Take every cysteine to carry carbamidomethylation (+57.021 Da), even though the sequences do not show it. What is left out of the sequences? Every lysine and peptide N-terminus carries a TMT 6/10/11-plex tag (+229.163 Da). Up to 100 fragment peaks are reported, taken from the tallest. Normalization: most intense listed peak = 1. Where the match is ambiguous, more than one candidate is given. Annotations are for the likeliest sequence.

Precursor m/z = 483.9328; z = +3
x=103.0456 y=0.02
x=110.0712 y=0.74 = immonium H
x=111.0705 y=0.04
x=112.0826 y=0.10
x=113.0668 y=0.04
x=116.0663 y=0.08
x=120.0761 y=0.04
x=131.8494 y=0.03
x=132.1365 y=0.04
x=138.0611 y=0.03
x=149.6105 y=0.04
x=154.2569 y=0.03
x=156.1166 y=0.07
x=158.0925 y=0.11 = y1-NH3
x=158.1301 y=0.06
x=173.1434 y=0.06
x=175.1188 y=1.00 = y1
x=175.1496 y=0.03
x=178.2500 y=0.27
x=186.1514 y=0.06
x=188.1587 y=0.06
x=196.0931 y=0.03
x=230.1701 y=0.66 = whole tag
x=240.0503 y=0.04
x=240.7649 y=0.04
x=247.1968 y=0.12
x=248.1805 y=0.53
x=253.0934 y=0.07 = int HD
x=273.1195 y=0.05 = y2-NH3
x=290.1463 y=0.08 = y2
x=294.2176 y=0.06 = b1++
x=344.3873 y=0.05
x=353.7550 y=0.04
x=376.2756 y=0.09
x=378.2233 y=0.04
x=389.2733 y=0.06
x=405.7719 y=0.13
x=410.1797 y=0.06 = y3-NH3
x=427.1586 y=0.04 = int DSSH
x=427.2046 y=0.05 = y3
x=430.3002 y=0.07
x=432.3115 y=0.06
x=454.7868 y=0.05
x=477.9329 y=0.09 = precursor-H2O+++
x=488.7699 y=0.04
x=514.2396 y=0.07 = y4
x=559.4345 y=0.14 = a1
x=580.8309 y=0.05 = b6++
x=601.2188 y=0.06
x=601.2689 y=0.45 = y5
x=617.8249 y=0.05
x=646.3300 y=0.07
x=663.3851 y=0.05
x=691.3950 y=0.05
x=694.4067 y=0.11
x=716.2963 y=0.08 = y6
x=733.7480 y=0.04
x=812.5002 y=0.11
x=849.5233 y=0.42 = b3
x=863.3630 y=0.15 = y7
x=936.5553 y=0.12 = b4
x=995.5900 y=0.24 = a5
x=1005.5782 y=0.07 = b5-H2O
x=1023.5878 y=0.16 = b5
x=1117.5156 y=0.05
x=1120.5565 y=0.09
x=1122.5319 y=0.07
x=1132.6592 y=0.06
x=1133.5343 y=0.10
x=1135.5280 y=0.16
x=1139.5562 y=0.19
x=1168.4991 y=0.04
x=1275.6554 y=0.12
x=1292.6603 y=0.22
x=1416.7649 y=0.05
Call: KFDSSHDR
Probability: 0.99
Formula: C57[13C]8H102N16[15N]2O19
Share of listed intensity explained: 54%
Cleavages seen: 7 of 7
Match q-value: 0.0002
Neutral mass: 1448.777 Da

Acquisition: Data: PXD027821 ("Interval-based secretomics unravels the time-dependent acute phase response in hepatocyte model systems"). Sample species: Homo sapiens. The sample: material: secretome (cell culture supernatant). Digest: trypsin. Run on Q Exactive.